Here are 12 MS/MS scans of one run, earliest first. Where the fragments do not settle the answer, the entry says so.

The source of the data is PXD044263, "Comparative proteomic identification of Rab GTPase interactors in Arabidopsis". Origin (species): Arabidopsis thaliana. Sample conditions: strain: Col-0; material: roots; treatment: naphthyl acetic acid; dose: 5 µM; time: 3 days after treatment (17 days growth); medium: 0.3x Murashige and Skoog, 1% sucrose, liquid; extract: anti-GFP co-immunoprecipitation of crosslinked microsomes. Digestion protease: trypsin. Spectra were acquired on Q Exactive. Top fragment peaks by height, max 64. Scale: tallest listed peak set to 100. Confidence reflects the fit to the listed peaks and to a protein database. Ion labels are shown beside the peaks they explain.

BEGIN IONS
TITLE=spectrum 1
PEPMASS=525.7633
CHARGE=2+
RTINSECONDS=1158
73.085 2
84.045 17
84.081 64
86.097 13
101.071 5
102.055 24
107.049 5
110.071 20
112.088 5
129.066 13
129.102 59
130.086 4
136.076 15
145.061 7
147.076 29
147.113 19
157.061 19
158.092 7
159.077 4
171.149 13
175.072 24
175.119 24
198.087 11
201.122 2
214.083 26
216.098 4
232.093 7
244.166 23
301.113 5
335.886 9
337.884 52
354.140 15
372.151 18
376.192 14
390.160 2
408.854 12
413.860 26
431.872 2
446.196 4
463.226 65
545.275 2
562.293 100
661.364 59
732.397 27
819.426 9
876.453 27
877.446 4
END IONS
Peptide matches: no confident match

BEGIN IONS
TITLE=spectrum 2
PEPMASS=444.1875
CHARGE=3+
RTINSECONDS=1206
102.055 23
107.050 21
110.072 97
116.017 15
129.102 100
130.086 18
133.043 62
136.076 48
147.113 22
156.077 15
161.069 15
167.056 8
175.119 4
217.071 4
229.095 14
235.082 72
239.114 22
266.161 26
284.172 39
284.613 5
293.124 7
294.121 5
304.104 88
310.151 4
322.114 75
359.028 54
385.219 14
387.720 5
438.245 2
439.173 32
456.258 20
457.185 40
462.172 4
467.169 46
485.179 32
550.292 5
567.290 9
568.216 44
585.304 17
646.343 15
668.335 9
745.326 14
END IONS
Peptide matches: unidentified

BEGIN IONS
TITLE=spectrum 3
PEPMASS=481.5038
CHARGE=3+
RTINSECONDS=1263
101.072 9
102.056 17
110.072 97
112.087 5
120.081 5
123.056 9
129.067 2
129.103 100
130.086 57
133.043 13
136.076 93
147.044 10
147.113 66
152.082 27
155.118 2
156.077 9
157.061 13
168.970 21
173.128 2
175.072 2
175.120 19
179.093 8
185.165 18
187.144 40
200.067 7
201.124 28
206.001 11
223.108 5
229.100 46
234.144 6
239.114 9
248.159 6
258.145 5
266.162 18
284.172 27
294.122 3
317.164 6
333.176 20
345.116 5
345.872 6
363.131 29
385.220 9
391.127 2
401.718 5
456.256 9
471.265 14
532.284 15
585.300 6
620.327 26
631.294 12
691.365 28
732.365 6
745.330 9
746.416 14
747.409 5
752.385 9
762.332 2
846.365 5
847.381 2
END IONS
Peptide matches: no confident match

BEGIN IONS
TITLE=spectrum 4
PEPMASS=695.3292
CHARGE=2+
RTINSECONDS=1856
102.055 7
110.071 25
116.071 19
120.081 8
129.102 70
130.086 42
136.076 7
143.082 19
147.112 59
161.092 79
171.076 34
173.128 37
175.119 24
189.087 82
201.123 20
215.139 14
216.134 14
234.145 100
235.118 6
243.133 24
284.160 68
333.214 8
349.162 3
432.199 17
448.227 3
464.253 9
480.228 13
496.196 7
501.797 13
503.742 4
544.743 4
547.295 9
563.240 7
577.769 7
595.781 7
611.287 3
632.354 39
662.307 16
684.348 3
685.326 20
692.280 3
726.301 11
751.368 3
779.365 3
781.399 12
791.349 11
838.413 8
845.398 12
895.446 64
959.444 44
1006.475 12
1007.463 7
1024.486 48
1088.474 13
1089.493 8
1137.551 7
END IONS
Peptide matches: unknown

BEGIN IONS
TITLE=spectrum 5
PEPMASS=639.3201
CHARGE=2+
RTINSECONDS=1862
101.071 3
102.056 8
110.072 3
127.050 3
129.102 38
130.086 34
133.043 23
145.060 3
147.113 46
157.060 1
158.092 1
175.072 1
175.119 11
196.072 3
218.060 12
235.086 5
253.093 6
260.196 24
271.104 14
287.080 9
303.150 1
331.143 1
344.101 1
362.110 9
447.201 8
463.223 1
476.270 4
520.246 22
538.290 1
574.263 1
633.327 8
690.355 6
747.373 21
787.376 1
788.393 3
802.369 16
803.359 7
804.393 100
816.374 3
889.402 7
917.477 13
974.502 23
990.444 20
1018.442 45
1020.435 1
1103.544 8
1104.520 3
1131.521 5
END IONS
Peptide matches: not identified
Some peaks fit a peptide that may have been co-isolated: GSC[Carbamidomethyl]GIGGGIGGGSSR [z=2] - b2 145.06, y1 175.12, b4 362.11, y5 463.22, y6 520.25, y8 690.36, y9 747.37, y10 804.39, y11 917.48, y12 974.50

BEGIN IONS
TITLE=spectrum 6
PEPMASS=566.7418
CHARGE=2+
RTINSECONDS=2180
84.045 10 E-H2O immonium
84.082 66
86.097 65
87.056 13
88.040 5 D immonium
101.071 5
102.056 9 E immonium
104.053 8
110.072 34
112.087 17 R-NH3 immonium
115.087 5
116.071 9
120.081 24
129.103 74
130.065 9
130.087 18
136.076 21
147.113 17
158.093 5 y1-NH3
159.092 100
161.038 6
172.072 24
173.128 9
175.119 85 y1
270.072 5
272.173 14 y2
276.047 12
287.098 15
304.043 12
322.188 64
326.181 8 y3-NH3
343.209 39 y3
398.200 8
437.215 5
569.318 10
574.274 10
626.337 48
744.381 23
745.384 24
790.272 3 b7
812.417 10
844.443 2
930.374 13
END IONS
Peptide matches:
1. SEDDVDEAPR | 0.25
2. another sequence or form | 0.75

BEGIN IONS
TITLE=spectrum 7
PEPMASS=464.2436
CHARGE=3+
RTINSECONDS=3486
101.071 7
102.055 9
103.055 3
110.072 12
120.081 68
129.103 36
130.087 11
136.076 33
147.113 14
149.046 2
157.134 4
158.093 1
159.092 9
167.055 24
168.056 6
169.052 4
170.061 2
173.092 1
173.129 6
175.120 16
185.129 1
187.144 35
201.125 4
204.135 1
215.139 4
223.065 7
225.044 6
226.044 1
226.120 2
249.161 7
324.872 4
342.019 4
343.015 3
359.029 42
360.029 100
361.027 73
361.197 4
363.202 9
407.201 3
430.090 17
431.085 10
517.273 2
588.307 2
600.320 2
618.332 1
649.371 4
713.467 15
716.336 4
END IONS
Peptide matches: unidentified

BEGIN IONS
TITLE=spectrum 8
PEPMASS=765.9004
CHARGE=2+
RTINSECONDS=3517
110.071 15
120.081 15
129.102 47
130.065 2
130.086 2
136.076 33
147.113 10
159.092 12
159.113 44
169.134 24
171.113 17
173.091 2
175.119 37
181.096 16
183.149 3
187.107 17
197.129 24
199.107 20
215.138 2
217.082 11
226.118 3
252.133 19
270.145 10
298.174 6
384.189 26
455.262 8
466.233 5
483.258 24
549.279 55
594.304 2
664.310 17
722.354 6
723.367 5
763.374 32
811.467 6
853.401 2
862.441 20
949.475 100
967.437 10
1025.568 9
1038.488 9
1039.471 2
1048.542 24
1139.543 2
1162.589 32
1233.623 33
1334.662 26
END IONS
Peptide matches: unassigned

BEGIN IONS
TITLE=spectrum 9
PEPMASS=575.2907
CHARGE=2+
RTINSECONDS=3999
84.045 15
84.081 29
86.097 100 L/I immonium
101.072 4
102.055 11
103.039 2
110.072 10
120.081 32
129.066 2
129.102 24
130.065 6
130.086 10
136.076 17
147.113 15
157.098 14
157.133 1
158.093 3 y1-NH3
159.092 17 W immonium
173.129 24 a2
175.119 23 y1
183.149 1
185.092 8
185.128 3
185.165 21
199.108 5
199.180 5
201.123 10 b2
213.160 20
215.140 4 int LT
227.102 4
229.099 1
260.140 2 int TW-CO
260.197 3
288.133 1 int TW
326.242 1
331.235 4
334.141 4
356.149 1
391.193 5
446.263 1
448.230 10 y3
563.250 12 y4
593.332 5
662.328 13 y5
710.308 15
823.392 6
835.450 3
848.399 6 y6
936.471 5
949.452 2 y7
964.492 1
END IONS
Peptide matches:
1. SLTWVDWSR | 0.65
2. TVTWVDWSR | 0.20
3. another sequence or form | 0.15
More than one sequence is compatible with the scan.

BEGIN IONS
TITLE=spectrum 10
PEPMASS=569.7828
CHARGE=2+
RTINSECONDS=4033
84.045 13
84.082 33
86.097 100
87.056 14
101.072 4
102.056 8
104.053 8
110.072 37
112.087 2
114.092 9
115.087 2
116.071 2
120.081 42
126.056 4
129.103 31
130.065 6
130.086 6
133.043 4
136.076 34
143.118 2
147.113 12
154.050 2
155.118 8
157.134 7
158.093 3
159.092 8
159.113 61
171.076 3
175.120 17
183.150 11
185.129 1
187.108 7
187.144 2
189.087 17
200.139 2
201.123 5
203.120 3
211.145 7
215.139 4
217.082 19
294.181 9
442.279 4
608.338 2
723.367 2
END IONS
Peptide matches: no reliable match

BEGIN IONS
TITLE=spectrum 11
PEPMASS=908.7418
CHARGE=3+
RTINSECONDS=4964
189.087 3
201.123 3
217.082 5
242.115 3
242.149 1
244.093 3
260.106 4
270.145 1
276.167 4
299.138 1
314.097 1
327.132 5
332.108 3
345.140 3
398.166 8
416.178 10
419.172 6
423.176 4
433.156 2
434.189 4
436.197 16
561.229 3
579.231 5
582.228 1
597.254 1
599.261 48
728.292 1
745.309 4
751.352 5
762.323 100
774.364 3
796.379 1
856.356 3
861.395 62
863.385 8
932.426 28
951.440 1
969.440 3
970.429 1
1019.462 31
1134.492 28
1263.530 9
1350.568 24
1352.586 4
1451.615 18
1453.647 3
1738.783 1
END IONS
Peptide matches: not identified

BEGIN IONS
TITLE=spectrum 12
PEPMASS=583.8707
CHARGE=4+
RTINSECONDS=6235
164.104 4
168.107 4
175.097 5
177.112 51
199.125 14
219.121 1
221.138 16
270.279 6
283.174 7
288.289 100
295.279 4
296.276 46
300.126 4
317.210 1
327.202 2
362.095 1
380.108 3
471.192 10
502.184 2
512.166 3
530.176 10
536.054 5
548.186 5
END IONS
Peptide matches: not identified